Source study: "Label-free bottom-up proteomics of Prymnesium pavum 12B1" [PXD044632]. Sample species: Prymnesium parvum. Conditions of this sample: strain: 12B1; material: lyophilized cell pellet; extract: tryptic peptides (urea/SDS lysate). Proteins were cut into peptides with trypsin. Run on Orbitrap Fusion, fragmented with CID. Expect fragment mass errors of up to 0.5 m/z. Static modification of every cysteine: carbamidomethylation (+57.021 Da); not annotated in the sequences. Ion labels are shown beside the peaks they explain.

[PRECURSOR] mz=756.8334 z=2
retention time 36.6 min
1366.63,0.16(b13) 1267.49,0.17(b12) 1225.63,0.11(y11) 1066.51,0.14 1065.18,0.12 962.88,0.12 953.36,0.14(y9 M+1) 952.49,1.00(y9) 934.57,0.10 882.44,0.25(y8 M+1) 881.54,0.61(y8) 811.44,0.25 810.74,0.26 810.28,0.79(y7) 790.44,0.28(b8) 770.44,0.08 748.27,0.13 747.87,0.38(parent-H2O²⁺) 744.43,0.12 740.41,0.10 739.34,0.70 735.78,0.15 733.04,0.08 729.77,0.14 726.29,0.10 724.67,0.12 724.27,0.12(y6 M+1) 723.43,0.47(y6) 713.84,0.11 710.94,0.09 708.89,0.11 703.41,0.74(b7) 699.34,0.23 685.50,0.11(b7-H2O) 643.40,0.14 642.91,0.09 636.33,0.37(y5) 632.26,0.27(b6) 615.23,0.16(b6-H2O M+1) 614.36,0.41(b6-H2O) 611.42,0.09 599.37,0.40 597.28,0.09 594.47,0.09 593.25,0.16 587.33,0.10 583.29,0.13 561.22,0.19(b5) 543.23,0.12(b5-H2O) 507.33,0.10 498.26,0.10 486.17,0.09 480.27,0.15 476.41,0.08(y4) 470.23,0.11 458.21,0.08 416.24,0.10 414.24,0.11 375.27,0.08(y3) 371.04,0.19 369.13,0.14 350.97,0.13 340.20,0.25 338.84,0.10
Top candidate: ASECIAASSCTEVK
How sure: 99%
PTMs: only the fixed ones
Formula: C59H101N17O25S2
Calculated mass: 1511.6596 Da
Precursor mass error: -4.9 ppm
Bonds covered: 10 of 13
From protein: TIL domain-containing protein (AB1Y20_016342, A0AB34ID15)
Residues: 186-199
Species: Prymnesium parvum